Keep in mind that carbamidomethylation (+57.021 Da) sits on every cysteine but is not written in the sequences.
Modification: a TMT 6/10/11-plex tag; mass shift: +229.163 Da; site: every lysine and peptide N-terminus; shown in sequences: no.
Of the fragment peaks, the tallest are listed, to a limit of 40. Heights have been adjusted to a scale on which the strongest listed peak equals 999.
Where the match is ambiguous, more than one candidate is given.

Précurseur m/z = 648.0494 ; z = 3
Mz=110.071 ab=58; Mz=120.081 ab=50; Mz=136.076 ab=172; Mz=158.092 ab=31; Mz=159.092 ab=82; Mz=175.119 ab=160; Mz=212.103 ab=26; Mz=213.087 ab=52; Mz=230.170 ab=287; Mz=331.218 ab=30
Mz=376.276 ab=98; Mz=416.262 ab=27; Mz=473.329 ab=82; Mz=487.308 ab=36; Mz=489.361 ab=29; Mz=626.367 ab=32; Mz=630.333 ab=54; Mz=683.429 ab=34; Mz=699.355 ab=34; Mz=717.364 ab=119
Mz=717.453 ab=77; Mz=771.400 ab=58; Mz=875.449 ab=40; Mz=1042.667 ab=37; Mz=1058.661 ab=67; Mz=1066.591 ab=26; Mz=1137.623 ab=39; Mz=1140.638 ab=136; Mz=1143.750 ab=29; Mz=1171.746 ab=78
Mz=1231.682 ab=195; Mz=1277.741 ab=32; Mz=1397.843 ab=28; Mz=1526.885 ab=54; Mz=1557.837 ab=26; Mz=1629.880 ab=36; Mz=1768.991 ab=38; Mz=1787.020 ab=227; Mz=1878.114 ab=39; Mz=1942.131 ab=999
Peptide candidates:
1. ETLQKLPEEIQR 90%
PTMs: only the fixed ones; Molecular formula: C80[13C]8H150N20[15N]2O26; Theoretical neutral mass: 1941.1301 Da; Mass error: -1.9 ppm; Cleavages seen: 5 of 11; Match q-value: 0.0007; From protein: Mannosyl-oligosaccharide 1,2-alpha-mannosidase IA (MAN1A1, P33908); Protein's organism: Homo sapiens; Observed mass: 1941.126 Da
Peak labels:
y(1)-NH3 158.092
y(1) 175.119
whole tag 230.170
a(1) 331.218
y(3) 416.262
y(6) 771.400
b(5) 1058.661
a(6) 1143.750
b(6) 1171.746
b(8) 1397.843
b(9) 1526.885
prec 1942.131

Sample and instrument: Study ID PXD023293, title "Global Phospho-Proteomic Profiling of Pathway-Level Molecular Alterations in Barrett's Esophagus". Sampled organism(s): Homo sapiens. Sample conditions: material: esophageal biopsy; multiplexed: Barrett's esophagus, paired adjacent normal and non-Barrett's control biopsies. Digest: trypsin. The mass spectrometer was Q Exactive HF-X. Peaks come from MaxQuant's processed lists, in which most multiply charged fragments are given as 1+.